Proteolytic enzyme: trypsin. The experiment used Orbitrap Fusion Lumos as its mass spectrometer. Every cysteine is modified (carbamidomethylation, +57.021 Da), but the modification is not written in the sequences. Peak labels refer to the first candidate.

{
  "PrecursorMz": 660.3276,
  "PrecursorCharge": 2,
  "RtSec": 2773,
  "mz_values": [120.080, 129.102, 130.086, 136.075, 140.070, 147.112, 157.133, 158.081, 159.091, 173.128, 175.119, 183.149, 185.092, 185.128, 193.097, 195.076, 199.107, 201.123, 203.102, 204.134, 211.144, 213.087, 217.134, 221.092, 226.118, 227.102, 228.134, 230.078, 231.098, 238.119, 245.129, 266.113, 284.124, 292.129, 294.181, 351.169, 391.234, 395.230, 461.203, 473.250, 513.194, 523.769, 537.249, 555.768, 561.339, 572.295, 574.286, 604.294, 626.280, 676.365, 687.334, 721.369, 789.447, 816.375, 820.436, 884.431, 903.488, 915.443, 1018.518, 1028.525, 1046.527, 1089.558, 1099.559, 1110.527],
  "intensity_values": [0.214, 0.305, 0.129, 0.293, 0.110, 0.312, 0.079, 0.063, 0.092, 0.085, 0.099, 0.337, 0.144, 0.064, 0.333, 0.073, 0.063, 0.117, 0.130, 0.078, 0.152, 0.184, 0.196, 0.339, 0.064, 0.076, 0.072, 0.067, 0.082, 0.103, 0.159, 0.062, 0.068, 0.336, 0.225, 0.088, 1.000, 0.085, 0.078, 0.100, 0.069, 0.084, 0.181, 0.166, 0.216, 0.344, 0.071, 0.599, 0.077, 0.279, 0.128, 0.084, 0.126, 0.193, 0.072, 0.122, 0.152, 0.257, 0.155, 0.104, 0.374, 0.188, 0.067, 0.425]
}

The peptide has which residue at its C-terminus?
That is lysine (K).

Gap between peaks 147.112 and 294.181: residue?
The step is 147.069; phenylalanine (F) has residue mass 147.068 and matches it.

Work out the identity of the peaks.
y1 147.112
y2 294.181
y3 395.230
y5 687.334
y6 816.375
y7 915.443
y8 1028.525
y9 1099.559
b2 221.092
b3 292.129
y1-18 129.102
y1-17 130.086
a2 193.097
immonium F 120.080
immonium Y 136.075

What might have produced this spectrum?
#1 GYALVEYETFK [0.99]

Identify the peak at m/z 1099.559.
The ion at m/z 1099.559 is y9, corresponding to the last 9 residues (ALVEYETFK), charge 1+.